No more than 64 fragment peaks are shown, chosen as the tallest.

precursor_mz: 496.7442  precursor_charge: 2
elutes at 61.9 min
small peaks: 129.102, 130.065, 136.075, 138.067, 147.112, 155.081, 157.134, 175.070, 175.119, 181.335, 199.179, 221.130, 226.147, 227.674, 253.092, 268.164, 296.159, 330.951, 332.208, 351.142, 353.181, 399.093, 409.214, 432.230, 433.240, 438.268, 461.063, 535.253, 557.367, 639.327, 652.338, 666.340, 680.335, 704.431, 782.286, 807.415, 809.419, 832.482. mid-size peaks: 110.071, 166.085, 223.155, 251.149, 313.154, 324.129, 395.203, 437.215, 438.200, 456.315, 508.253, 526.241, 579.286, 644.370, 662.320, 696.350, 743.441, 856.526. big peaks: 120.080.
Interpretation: DHAIAATFF, probability 99%
Modified residues: none; Theoretical neutral mass: 991.4763 Da; Bond coverage: 7 of 8; Measured neutral mass: 991.474 Da; Peptide ends: one end was not made by the enzyme
Fragment matches: 120.080 = imm. F, 166.085 = y1, 662.320 = b7-H2O, 110.071 = imm. H, 324.129 = b3, 508.253 = b5, 579.286 = b6, 313.154 = y2, 437.215 = b4, 680.335 = b7, 253.092 = b2, 652.338 = a7

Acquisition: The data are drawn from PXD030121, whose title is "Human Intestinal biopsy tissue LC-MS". Sample source (organism): Homo sapiens. Digestion enzyme: trypsin. Mass spectrometer: Orbitrap Exploris 480. Fragmentation method: HCD.